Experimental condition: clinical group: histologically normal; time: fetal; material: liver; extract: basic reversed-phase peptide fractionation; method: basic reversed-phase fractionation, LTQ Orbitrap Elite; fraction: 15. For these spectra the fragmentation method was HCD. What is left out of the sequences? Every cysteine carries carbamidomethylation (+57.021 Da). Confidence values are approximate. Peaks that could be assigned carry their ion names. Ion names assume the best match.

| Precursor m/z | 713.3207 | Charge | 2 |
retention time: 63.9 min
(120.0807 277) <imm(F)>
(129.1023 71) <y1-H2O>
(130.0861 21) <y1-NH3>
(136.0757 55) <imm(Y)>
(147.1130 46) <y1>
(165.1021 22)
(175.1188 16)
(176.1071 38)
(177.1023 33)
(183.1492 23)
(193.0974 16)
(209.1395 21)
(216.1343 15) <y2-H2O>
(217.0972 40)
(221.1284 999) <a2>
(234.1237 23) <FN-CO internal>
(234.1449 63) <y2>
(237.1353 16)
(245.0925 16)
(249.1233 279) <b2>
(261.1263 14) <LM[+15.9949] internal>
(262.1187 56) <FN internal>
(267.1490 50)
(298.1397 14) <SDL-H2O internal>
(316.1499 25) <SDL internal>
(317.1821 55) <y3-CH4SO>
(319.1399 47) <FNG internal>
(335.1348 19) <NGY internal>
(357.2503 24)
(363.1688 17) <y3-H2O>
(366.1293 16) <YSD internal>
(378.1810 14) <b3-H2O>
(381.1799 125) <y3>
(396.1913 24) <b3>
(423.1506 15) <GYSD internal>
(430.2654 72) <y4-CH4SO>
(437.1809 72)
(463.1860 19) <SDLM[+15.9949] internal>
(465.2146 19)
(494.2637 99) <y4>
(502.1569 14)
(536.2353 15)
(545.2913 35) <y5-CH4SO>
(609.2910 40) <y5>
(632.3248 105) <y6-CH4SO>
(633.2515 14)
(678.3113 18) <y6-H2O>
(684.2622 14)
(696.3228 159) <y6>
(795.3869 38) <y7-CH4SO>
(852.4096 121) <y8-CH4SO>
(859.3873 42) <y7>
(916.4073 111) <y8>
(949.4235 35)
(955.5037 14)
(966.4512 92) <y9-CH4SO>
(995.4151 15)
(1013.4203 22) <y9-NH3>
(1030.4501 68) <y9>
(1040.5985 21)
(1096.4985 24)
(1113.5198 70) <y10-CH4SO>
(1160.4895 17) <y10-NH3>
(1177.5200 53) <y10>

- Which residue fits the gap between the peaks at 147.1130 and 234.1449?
  For a gap of 87.0319, the match is serine (S), with residue mass 87.0320.

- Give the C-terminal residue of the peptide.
  Lysine, symbol K.

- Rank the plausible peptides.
  TFFNGYSDLM[+15.9949]SK
Confidence in the match: 99%

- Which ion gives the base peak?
  m/z 221.1284 is assigned as a2, that is, the first 2 residues (TF), charge 1+, minus CO.

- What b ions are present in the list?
  b2 and b3.

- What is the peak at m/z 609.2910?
  The ion observed at m/z 609.2910 is y5. It represents the last 5 residues (DLMSK), charge 1+.

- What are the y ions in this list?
  y1, y2, y3, y4, y5, y6, y7, y8, y9 and y10.